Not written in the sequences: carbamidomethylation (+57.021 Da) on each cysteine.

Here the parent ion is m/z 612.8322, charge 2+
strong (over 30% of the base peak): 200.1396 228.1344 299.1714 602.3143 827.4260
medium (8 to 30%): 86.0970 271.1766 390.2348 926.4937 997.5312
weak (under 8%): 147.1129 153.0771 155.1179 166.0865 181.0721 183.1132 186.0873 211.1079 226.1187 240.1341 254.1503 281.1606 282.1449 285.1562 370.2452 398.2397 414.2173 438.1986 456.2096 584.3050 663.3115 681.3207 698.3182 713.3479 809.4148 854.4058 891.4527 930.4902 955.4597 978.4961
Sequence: NLAVPQPDGSVK [99%]
Formula: C53H89N15O18 | Theoretical neutral mass: 1223.6510 Da | Precursor error: -0.9 ppm | Share of listed intensity explained: 89% | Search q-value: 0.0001 | From protein: Slr0013 protein (slr0013, Q55671) | Location: 101-112 | Taxon: Synechocystis sp. | Order not shown by the fragments: N1-L2, P5-Q6, P7-D8, G9-V11
Fragment assignments: 147.11 y1; 390.23 y4; 602.31 y6; 827.43 y8; 414.22 y8(2+); 926.49 y9; 997.53 y10; 228.13 b2; 299.17 b3; 398.24 b4; 584.31 y6-18; 713.35 y7-17; 809.41 y8-18; 211.11 b2-17; 281.16 b3-18; 282.14 b3-17; 200.14 a2; 271.18 a3; 370.25 a4; 226.12 int. PQ; 438.20 int. PQPD; 456.21 int. PDGSV; 86.10 imm(L/I)

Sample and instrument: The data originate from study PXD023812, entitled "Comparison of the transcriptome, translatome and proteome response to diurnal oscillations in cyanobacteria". Sample from Synechocystis sp. PCC 6803 substr. GT-I. Conditions of this sample: strain: PCC 6803 substrain GT-I; material: cells; medium: BG-11; setting: turbidostat photobioreactor, artificial day-night light regime, 7% CO2. Digestion protease: trypsin. Measured on Q Exactive HF (HCD).